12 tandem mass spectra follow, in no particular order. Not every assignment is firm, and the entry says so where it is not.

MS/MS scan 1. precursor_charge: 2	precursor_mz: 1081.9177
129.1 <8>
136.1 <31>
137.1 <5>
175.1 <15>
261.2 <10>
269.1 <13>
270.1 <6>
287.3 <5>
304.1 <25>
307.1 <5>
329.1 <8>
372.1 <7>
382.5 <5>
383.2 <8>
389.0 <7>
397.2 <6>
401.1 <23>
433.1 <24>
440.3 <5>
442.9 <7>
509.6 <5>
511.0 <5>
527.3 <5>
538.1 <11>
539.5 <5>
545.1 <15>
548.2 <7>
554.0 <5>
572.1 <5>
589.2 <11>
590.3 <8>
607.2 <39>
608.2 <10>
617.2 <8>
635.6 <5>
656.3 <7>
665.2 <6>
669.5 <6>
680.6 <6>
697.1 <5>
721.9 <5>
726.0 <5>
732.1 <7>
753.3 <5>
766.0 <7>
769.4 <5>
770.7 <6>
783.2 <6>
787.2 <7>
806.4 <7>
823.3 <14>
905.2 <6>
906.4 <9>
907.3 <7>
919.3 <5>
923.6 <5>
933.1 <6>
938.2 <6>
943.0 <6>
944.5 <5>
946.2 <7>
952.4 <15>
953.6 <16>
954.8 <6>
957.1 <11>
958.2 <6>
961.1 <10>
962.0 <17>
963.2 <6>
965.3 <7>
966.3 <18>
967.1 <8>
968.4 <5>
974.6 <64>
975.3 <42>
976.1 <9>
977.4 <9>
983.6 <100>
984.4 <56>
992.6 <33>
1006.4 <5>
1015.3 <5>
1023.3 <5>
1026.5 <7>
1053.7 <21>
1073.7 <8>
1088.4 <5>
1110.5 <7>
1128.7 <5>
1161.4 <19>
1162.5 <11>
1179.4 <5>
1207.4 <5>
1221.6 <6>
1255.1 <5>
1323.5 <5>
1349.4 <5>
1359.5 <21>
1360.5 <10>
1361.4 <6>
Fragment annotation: no assignments
Best match: unassigned
Neutral mass: 2161.821 Da

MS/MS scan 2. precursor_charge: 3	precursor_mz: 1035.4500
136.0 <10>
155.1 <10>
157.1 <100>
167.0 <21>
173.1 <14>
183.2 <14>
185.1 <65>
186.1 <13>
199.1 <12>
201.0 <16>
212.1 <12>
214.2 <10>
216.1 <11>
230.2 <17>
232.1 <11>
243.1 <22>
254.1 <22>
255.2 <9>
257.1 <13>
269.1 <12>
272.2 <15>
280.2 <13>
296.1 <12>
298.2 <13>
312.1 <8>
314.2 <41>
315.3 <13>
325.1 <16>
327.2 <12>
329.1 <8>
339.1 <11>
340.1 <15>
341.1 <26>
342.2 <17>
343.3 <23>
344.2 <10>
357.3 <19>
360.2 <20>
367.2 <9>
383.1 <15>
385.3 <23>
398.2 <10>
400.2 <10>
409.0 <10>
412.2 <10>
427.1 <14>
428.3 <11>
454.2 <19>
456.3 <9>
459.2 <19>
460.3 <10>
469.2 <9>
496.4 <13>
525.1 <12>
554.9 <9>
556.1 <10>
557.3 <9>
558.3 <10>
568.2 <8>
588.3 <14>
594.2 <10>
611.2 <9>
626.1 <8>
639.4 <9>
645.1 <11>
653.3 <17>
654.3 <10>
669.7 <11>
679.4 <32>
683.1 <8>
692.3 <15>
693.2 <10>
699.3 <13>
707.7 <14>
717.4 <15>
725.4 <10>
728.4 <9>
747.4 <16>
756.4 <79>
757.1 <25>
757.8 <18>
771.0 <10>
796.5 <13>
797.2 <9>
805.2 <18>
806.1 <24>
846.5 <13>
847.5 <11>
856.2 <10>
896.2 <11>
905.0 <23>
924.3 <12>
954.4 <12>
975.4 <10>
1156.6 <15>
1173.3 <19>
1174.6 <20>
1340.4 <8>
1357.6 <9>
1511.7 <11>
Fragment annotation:
* 157.1 = a2
* 185.1 = b2
* 314.2 = b3
* 385.3 = b4
* 360.2 = y3
* 459.2 = y4
* 717.4 = y6
* 588.3 = y5
* 846.5 = y7
* 699.3 = b14 2+ or y6-H2O
* 296.1 = b3-H2O
* 975.4 = y8
* 456.3 = b5
* 367.2 = b4-H2O
Best match: ALEAASLSQQTPSLPGS(ph)DS(ph)EEEEEVGRK
Assignment confidence: 95%
Precursor error: +0.3 ppm
Intensity explained: 23%
Bonds covered: 10 of 27
Protein: Ribosomal RNA-processing protein 8 (Rrp8, Q9DB85)
Organism: Mus musculus
Neutral mass: 3103.328 Da

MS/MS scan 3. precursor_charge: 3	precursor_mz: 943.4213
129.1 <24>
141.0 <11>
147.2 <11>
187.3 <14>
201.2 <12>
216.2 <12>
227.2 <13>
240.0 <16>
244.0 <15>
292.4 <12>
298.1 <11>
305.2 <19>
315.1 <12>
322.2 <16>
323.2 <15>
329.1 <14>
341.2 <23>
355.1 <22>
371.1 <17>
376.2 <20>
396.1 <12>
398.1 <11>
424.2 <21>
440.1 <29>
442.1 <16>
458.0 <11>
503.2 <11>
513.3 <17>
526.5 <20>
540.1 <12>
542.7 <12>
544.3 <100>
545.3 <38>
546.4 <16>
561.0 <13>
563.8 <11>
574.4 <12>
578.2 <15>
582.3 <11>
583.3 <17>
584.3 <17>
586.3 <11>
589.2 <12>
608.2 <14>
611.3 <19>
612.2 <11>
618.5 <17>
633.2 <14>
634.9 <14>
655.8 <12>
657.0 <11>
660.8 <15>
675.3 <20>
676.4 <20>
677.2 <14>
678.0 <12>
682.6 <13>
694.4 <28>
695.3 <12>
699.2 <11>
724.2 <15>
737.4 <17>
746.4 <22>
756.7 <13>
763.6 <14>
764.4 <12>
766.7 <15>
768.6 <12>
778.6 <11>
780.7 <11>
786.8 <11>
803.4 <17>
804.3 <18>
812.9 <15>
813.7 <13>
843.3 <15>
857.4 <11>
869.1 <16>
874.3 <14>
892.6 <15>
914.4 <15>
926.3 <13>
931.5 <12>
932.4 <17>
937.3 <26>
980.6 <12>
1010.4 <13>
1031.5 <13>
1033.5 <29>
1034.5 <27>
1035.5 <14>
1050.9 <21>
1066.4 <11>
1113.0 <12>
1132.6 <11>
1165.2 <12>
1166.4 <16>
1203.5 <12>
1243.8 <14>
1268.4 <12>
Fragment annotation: no assignments
Best match: no confident match
Neutral mass: 2827.242 Da

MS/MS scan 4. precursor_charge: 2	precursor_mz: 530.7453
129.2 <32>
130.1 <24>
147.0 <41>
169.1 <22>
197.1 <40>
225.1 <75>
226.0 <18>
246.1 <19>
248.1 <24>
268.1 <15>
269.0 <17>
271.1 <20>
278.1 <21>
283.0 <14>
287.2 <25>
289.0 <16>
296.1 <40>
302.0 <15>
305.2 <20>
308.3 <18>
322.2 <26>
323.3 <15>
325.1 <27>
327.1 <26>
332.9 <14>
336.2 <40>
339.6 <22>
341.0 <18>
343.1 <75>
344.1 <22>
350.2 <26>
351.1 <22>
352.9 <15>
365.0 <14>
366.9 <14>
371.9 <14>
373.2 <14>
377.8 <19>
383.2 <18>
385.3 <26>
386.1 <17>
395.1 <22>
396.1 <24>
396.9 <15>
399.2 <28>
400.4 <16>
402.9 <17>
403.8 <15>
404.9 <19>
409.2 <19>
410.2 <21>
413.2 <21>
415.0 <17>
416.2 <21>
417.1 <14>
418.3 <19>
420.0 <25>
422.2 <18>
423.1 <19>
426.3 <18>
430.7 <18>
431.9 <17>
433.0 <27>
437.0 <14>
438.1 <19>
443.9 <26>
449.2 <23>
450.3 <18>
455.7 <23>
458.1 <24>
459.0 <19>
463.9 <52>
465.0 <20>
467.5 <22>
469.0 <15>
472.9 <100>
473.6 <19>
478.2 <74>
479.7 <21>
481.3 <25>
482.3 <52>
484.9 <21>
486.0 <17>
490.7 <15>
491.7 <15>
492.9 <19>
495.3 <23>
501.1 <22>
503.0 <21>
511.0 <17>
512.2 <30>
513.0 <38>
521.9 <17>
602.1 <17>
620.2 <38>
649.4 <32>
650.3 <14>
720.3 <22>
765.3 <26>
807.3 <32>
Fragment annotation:
* 225.1 = b2
* 343.1 = y3
* 147.0 = y1
* 296.1 = b3
* 197.1 = a2
* 620.2 = b7-H3PO4
* 765.3 = y7
* 278.1 = b3-H2O
* 246.1 = y2
* 426.3 = y4-H3PO4
* 521.9 = parent-H2O 2+
* 268.1 = a3
Best match: HSAPGST(ph)PVK
Assignment confidence: 75%
Close rivals: HSAPGS(ph)TPVK [25%]
Positional isomers that this scan does not fully resolve.
Protein: DNA polymerase epsilon catalytic subunit A (Pole, Q9WVF7)
Organism: Mus musculus
Neutral mass: 1059.476 Da

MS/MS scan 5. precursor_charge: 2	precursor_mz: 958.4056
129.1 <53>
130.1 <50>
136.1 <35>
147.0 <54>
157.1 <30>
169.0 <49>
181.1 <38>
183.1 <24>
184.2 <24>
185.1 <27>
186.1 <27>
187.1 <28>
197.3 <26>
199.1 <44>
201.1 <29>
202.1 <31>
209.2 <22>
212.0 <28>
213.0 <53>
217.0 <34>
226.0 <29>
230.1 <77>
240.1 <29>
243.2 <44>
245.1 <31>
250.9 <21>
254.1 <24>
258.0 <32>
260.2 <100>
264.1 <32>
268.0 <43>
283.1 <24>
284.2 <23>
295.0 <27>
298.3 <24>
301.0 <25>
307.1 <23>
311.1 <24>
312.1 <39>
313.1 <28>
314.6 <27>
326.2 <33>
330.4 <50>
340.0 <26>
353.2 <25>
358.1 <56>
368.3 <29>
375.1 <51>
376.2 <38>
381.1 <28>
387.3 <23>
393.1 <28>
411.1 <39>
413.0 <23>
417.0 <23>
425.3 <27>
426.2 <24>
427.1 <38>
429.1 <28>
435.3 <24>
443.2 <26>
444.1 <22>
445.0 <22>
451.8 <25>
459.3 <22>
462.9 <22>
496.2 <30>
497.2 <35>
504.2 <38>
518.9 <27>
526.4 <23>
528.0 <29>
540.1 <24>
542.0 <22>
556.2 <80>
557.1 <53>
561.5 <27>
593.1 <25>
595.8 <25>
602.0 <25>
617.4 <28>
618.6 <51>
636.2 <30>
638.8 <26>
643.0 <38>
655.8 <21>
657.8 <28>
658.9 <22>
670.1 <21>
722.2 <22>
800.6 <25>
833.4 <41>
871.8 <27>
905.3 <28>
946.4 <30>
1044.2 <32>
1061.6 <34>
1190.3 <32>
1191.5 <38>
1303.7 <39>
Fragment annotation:
* 260.2 = y2
* 230.1 = b2
* 147.0 = y1
* 129.1 = y1-H2O
* 213.0 = b2-NH3
* 375.1 = y3
* 833.4 = y7
* 1303.7 = y11
* 504.2 = y4
* 1061.6 = y9
* 202.1 = a2
* 946.4 = y8
* 617.4 = y5
* 212.0 = b2-H2O
* 595.8 = y10 2+
Best match: NDS(ph)SELEDLSELEDLK
Assignment confidence: 65%
Close rivals: NDSS(ph)ELEDLSELEDLK [35%]
Positional isomers that this scan does not fully resolve.
Protein: SWI/SNF-related matrix-associated actin-dependent regulator of chromatin subfamily A containing DEAD/H box 1 (Smarcad1, Q04692)
Organism: Mus musculus
Neutral mass: 1914.797 Da

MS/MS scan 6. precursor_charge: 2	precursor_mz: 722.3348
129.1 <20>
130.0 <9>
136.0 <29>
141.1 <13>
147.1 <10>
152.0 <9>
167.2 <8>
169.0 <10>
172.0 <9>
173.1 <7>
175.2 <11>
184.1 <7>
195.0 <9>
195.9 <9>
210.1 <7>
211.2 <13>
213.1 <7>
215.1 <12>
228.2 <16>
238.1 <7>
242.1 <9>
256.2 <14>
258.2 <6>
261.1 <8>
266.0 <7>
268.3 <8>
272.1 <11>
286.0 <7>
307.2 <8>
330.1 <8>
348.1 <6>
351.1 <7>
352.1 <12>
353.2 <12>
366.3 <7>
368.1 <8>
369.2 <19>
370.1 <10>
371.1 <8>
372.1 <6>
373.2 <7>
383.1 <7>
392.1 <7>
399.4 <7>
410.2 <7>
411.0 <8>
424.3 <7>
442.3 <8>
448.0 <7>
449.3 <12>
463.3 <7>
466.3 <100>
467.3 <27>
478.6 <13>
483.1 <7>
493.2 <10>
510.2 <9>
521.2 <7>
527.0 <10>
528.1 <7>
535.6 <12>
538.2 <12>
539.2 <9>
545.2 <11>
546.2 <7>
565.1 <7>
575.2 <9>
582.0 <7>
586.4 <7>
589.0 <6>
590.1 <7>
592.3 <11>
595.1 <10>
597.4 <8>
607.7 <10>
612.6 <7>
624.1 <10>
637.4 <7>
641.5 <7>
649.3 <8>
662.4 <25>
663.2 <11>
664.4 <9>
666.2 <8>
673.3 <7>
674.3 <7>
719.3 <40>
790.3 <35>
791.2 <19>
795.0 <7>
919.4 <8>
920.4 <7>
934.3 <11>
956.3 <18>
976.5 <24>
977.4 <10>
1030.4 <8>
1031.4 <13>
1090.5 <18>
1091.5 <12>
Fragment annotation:
* 466.3 = y4
* 719.3 = y7
* 790.3 = y8
* 467.3 = y4 isotope
* 662.4 = y6
* 976.5 = y10
* 369.2 = y3
* 791.2 = y8 isotope
* 1090.5 = y11
* 1091.5 = y11 isotope
* 175.2 = y1
* 272.1 = y2
* 663.2 = y6 isotope
* 919.4 = y9
Best match: SS(ph)VNGEAGPVPPPR
Assignment confidence: 60%
Close rivals: S(ph)SVNGEAGPVPPPR [40%]
Positional isomers that this scan does not fully resolve.
Protein: EH domain-binding protein 1-like protein 1 (Ehbp1l1, Q99MS7)
Organism: Mus musculus
Neutral mass: 1442.655 Da

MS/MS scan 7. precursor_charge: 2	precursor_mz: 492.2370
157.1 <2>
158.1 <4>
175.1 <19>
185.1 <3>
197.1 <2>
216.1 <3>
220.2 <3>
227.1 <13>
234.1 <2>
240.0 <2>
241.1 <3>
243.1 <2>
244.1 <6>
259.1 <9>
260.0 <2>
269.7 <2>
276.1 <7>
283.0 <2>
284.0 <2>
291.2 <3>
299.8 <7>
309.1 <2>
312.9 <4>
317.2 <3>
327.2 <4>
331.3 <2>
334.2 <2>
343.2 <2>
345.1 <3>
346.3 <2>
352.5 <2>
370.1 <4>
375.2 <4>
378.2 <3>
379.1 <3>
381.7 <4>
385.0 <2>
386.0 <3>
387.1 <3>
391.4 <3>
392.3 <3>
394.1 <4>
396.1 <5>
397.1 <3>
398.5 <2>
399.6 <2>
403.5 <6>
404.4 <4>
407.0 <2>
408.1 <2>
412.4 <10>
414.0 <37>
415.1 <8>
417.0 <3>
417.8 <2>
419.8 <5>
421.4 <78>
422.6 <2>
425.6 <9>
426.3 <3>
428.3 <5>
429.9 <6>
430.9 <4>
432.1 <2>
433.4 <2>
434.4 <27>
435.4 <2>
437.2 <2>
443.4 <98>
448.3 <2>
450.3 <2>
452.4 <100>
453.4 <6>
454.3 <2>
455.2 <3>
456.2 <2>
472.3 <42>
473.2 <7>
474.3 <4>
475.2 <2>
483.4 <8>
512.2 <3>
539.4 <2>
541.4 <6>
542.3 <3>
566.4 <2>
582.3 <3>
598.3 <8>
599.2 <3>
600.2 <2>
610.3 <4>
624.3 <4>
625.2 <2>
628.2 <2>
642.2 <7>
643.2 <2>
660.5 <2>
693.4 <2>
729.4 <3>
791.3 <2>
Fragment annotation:
* 443.4 = parent-H3PO4 2+
* 472.3 = y4
* 414.0 = b4-H3PO4
* 175.1 = y1
* 227.1 = b2-NH3
* 259.1 = y2-NH3
* 483.4 = parent-H2O 2+
* 415.1 = b4-H3PO4 isotope
* 276.1 = y2
* 473.2 = y4 isotope
* 642.2 = y6-H3PO4
* 541.4 = y5-H3PO4
* 244.1 = b2
* 610.3 = b6-H3PO4
* 327.2 = b3-H2O
* 375.2 = y3
* 512.2 = b4
* 345.1 = b3
* 542.3 = y5-H3PO4 isotope
* 317.2 = a3
* 216.1 = a2
* 643.2 = y6-H3PO4 isotope
* 791.3 = b7-H2O
Best match: SRTS(ph)PVTR
Assignment confidence: 90%
Precursor error: -0.3 ppm
Intensity explained: 40%
Bonds covered: 6 of 7
Neutral mass: 982.459 Da

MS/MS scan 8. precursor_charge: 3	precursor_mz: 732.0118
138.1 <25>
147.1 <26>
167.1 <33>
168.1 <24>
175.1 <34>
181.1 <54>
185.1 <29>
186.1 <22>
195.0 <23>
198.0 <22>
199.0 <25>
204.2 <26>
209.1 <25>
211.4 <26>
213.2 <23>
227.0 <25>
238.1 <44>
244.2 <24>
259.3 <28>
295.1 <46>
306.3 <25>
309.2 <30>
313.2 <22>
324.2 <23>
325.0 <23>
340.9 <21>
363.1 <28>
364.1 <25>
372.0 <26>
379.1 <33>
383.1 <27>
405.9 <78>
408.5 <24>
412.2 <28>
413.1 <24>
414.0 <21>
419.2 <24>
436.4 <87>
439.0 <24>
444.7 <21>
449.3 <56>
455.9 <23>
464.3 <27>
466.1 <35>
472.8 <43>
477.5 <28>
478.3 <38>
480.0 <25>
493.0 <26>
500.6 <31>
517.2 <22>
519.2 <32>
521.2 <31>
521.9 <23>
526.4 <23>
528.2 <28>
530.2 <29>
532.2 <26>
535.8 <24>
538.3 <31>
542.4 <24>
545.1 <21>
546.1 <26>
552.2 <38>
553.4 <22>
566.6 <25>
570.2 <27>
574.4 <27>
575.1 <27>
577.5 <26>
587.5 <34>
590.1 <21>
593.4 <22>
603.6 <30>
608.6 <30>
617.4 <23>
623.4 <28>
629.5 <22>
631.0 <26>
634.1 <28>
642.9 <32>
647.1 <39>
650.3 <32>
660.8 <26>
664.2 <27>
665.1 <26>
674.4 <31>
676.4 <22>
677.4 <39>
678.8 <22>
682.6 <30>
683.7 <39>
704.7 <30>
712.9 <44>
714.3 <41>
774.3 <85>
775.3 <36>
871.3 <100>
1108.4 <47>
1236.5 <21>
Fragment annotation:
* 871.3 = y8
* 436.4 = y8 2+
* 774.3 = y7
* 677.4 = y6
* 478.3 = y4
* 775.3 = y7 isotope
* 175.1 = y1
* 603.6 = y11 2+
* 363.1 = y3
* 532.2 = y5-NH3
* 199.0 = a2
* 209.1 = b2-H2O
* 227.0 = b2
* 324.2 = b3
Best match: EPPPPQTLGAPGT(ph)PPQADSTR
Assignment confidence: 95%
Precursor error: +1.5 ppm
Intensity explained: 19%
Bonds covered: 9 of 20
Protein: Splicing factor, arginine/serine-rich 19 (Scaf1, Q5U4C3)
Organism: Mus musculus
Neutral mass: 2193.014 Da

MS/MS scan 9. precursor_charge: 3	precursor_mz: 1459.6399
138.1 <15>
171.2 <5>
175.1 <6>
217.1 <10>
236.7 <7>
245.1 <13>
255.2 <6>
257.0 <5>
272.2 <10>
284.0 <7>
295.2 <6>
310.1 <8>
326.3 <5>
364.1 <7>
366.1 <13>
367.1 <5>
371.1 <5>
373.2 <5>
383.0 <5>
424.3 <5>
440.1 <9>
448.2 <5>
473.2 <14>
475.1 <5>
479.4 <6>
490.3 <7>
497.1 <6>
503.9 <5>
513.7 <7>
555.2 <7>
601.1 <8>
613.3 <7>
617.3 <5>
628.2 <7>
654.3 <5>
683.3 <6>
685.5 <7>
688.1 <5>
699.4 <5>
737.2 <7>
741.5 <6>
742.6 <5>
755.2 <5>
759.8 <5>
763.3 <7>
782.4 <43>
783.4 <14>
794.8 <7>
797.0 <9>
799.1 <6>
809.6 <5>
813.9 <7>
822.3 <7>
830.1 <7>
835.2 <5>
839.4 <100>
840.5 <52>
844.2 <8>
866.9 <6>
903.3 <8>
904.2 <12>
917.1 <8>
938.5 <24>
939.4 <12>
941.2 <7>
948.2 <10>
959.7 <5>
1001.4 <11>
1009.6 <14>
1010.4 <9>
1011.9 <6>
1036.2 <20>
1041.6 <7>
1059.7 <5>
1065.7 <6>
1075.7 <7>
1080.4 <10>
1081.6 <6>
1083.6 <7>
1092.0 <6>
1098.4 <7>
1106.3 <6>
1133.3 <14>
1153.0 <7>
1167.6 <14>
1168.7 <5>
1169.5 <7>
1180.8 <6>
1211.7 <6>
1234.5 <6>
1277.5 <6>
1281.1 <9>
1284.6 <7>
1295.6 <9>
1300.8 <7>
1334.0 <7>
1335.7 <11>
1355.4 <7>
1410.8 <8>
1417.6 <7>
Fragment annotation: no assignments
Best match: unknown
Neutral mass: 4375.898 Da

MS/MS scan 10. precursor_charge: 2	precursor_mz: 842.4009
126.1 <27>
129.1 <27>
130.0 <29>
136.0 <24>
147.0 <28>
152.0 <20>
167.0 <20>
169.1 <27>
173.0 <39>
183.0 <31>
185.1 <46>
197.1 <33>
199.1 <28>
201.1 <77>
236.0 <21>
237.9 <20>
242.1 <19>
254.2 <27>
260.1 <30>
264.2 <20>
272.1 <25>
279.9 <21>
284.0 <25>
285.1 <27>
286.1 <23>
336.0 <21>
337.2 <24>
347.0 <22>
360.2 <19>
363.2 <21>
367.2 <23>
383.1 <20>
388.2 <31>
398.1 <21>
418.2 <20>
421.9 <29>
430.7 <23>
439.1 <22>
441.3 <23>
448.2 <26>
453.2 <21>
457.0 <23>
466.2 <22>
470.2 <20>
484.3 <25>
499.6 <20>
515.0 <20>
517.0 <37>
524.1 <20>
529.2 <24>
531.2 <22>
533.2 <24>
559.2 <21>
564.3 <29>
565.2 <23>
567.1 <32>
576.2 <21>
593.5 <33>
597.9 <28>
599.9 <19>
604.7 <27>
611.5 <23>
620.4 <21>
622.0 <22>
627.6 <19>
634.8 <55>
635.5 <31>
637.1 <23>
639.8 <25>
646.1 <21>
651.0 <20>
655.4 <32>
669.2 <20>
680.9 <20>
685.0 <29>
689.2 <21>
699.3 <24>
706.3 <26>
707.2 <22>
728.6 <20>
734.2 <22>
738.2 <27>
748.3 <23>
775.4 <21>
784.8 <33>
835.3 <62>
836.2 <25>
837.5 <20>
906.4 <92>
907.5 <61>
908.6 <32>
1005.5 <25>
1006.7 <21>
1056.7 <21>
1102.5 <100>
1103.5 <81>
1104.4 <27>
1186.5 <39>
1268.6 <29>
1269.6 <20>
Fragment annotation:
* 1102.5 = y11
* 906.4 = y9
* 1103.5 = y11 isotope
* 201.1 = b2
* 835.3 = y8
* 907.5 = y9 isotope
* 173.0 = a2
* 593.5 = y12-H3PO4 2+
* 183.0 = b2-H2O
* 564.3 = b5-H2O
* 448.2 = y4
* 484.3 = b5-H3PO4
* 1005.5 = y10
* 272.1 = a3
* 836.2 = y8 isotope
* 748.3 = y7
* 559.2 = y5-NH3
* 576.2 = y5
* 383.1 = b4-H2O
* 418.2 = y8 2+
Best match: EAVTT(ph)PVASATQSVSR
Assignment confidence: 65%
Close rivals: EAVT(ph)TPVASATQSVSR [30%]
Positional isomers that this scan does not fully resolve.
Protein: Retinoblastoma-like protein 1 (Rbl1, Q64701)
Organism: Mus musculus
Neutral mass: 1682.787 Da

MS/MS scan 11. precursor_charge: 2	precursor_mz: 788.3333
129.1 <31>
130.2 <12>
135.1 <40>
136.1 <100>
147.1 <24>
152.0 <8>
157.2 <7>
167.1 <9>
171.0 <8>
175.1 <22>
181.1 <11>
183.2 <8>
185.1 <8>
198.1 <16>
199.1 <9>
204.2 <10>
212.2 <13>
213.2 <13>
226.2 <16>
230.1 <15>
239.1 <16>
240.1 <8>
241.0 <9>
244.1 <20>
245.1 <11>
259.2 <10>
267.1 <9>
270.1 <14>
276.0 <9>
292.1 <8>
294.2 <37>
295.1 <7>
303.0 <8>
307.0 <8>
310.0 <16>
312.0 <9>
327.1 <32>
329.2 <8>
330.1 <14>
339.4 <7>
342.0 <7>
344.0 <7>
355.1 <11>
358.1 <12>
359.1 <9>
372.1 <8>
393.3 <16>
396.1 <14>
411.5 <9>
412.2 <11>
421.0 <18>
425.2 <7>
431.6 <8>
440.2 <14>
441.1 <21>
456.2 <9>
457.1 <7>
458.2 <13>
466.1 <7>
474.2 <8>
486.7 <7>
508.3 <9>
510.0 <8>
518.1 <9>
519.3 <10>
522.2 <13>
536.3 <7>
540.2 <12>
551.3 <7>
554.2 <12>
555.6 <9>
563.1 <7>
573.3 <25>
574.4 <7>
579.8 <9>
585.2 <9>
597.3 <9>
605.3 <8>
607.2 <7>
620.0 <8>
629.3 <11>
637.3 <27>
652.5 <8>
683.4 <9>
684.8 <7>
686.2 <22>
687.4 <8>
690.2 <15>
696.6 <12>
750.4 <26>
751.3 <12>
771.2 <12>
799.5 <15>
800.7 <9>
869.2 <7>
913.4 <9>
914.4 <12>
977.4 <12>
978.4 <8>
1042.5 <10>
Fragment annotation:
* 294.2 = y2
* 129.1 = y1-H2O
* 637.3 = y5
* 750.4 = y6
* 147.1 = a2 or y1
* 175.1 = b2
* 244.1 = b3-H3PO4
* 393.3 = y3
* 522.2 = y4
* 977.4 = y8
* 751.3 = y6 isotope
* 372.1 = b4-H3PO4
* 978.4 = y8 isotope
* 157.2 = b2-H2O
* 342.0 = b3
Best match: SSS(ph)QENLLDEVM(ox)K
Assignment confidence: 90%
Close rivals: SS(ph)SQENLLDEVM(ox)K [5%]
Positional isomers that this scan does not fully resolve.
Precursor error: -0.9 ppm
Intensity explained: 21%
Bonds covered: 8 of 12
Protein: Girdin (Ccdc88a, Q5SNZ0)
Organism: Mus musculus
Neutral mass: 1574.652 Da

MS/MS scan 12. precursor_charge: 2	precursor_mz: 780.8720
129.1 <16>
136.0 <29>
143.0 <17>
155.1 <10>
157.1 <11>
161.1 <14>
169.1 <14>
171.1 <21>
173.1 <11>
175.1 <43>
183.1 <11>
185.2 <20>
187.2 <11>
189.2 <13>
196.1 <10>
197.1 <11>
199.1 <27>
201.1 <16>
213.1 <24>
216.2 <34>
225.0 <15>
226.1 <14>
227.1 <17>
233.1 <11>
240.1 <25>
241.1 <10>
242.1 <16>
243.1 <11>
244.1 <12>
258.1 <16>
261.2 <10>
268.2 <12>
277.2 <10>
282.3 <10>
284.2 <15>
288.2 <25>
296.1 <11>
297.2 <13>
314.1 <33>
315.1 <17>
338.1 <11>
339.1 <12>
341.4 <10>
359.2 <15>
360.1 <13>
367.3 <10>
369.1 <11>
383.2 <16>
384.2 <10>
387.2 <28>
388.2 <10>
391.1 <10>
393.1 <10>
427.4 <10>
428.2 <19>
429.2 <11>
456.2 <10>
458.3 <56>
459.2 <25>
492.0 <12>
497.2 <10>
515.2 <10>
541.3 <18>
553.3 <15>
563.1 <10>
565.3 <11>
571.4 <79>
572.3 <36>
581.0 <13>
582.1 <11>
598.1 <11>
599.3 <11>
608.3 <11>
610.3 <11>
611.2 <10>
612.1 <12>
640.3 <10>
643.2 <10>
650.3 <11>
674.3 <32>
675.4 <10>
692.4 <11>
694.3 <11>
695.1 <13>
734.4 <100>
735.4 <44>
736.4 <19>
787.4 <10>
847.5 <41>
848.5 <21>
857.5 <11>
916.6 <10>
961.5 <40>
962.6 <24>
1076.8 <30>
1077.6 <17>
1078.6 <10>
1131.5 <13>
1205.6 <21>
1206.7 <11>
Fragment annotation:
* 734.4 = y6
* 571.4 = y5
* 458.3 = y4
* 735.4 = y6 isotope
* 175.1 = y1
* 847.5 = y7
* 961.5 = y8
* 572.3 = y5 isotope
* 1076.8 = y9
* 136.0 = Y immonium
* 387.2 = y3
* 288.2 = y2
* 962.6 = y8 isotope
* 171.1 = b2-H2O
* 1205.6 = y10
* 848.5 = y7 isotope
* 258.1 = b3-H3PO4
* 161.1 = a2
* 189.2 = b2
* 157.1 = y1-H2O
* 1206.7 = y10 isotope
* 338.1 = b3-H2O
* 388.2 = y3 isotope
Best match: TSS(ph)EDNLYLAVLR
Assignment confidence: 65%
Close rivals: TS(ph)SEDNLYLAVLR [25%]; T(ph)SSEDNLYLAVLR [10%]
Positional isomers that this scan does not fully resolve.
Neutral mass: 1559.729 Da

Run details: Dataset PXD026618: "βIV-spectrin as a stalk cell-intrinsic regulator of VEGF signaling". The sample analysed here came from Mus musculus. Instrument | Orbitrap Fusion Lumos. MS2 resolution: low (0.5 m/z tolerance).